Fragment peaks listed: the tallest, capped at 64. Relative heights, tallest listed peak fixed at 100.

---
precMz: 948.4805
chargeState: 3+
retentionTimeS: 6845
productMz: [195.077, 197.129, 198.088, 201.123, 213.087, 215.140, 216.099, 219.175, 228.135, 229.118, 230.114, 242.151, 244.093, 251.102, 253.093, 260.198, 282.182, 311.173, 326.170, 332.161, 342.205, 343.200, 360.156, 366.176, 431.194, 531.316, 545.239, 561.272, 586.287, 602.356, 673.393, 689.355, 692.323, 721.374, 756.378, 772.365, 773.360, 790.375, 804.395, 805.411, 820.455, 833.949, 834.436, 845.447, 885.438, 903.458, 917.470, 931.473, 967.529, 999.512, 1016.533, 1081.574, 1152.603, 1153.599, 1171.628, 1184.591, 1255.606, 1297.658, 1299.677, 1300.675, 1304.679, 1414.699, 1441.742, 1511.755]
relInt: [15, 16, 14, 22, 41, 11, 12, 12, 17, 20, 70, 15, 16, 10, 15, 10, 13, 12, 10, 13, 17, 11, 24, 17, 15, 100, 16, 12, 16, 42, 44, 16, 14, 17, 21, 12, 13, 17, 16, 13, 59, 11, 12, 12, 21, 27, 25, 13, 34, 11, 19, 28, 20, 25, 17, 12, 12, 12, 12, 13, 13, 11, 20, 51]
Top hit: TQLNEFGIINTTPDFANFFAAPSSIK (0.99)
Formula: C131H195N31O40 | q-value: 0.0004 | Neutral mass: 2842.420 Da
Fragment ions: 531.316 is y5, 230.114 is b2, 820.455 is y8, 1511.755 is y14, 673.393 is y7, 602.356 is y6, 213.087 is b2-NH3, 967.529 is y9, 1081.574 is y10, 903.458 is b8, 1153.599 is y11 isotope, 360.156 is PDF internal, 201.123 is SI internal, 885.438 is b8-H2O, 756.378 is y14 2+, 1152.603 is y11, 1016.533 is b9, 790.375 is b7, 228.135 is LN internal, 244.093 is NE internal, 545.239 is PDFAN internal, 586.287 is b5, 242.151 is QL internal, 431.194 is PDFA internal, 198.088 is NT-H2O internal, 1300.675 is y12 isotope, 773.360 is b7-NH3, 772.365 is b7-H2O, 216.099 is NT internal, 1299.677 is y12, 999.512 is b9-NH3, 343.200 is b3, 1414.699 is y13, 326.170 is b3-NH3, 260.198 is y2

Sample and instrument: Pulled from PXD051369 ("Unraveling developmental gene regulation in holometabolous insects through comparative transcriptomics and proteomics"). Sample species: Bombyx mori. Sample details: material: whole animal; time: egg, freshly laid (white); stage: egg. For digestion, trypsin was used. The mass spectrometer used was Orbitrap Exploris 480, with HCD as the fragmentation method.